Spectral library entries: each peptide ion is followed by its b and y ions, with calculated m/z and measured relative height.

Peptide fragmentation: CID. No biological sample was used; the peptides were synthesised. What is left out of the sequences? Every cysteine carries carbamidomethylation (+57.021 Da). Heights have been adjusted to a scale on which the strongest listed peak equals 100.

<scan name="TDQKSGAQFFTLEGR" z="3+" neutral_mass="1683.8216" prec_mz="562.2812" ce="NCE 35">
<mz_array>175.119 217.082 232.140 288.161 344.667 345.140 361.183 408.696 435.229 473.235 474.267 482.230 499.259 534.777 555.764 575.315 606.804 617.289 662.830 670.852 688.326 722.383 727.352 734.881 755.862 792.394 816.385 869.452 963.453 1110.521</mz_array>
<intensity_array>1.0 12.0 15.0 3.0 7.0 8.0 47.0 27.0 15.0 31.0 60.0 51.0 5.0 3.0 41.0 100.0 35.0 1.0 21.0 17.0 9.0 57.0 28.0 77.0 2.0 6.0 26.0 26.0 15.0 3.0</intensity_array>
<assignment>"y1" "b2" "y2" "y5++" "b7++" "b3" "y3" "b8++" "y7++" "b4" "y4" "b9++" "y8++" "y9++" "b10++" "y5" "y11++" "b6" "b12++" "y12++" "b7" "y6" "b13++" "y13++" "b14++" "y14++" "b8" "y7" "b9" "b10"</assignment>
</scan>

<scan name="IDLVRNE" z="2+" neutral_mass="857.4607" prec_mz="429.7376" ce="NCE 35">
<mz_array>148.060 229.118 262.103 315.682 342.202 356.211 418.204 441.271 517.273 597.372 630.357 711.415 745.384</mz_array>
<intensity_array>2.0 50.0 5.0 10.0 24.0 2.0 41.0 7.0 41.0 6.0 100.0 6.0 20.0</intensity_array>
<assignment>"y1" "b2" "y2" "y5++" "b3" "b6++" "y3" "b4" "y4" "b5" "y5" "b6" "y6"</assignment>
</scan>

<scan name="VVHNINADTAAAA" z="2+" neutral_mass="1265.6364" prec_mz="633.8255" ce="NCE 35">
<mz_array>482.746 518.265 519.241 553.783 563.330 589.302 677.373 748.410 863.437 964.485 1035.522 1106.559</mz_array>
<intensity_array>1.0 10.0 2.0 52.0 2.0 100.0 1.0 3.0 3.0 2.0 6.0 9.0</intensity_array>
<assignment>"b9++" "b10++" "y6" "b11++" "b5" "b12++" "b6" "b7" "b8" "b9" "b10" "b11"</assignment>
</scan>